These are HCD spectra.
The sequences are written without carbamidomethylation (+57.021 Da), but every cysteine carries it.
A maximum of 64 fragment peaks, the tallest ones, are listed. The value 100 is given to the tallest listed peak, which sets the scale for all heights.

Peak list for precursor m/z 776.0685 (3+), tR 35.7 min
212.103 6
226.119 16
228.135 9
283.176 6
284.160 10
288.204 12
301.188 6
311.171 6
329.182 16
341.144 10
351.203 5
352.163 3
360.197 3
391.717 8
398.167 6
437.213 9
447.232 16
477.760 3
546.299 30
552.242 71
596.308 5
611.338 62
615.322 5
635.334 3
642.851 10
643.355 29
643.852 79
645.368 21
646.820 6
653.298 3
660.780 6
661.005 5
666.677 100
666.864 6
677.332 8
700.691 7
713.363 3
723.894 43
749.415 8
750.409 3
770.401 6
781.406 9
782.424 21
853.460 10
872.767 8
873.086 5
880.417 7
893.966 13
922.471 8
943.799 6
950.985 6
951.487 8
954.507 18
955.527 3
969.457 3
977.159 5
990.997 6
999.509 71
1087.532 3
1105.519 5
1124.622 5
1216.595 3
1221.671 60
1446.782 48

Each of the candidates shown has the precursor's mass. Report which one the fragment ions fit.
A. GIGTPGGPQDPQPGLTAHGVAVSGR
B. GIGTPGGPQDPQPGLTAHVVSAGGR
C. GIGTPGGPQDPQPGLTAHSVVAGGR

B, i.e. GIGTPGGPQDPQPGLTAHVVSAGGR. Number of matched b and y ions: 20 for A, 23 for B and 21 for C.

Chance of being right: 0.99
What each peak is:
  212.103 PGG internal
  226.119 PQ internal
  228.135 b3
  301.188 a4
  311.171 b4-18
  329.182 b4
  341.144 PQD internal
  360.197 y4
  391.717 y8^2
  398.167 GPQD internal
  437.213 PGGPQ internal
  447.232 y5
  477.760 y10^2
  546.299 y6
  552.242 PGGPQD internal
  611.338 y13^2
  645.368 y7
  723.894 y15^2
  770.401 prec-17^3
  781.406 y16^2
  782.424 y8
  853.460 y9
  880.417 b10
  893.966 y18^2
  922.471 y19^2
  950.985 y20^2
  951.487 y20^2 M+1
  954.507 y10
  990.997 y21-17^2
  999.509 y21^2
  1105.519 b12
  1124.622 y12
  1221.671 y13
  1446.782 y15